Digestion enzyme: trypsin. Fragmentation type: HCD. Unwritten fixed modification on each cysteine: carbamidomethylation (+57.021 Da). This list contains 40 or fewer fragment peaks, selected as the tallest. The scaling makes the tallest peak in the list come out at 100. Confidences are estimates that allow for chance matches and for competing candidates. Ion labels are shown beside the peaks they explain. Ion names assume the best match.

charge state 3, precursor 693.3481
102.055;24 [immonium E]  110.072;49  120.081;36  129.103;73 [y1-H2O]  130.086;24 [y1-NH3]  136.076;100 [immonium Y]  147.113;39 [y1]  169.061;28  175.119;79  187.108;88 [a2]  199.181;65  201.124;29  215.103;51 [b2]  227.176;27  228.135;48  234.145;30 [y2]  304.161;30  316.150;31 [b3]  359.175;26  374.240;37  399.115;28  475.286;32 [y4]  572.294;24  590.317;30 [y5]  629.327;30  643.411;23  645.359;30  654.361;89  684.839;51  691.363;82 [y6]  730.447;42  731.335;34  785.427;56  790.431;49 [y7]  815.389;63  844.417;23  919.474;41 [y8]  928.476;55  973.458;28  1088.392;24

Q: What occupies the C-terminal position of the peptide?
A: K, that is, lysine.

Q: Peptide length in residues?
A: The peptide has 19 residues.

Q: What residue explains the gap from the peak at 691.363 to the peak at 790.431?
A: The spacing comes out at 99.068. That corresponds to valine (V), residue mass 99.068.

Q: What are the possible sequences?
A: DVTPPQTSGYIEVTDLQSK
How sure: firm, 99%

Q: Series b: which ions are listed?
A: b2 and b3.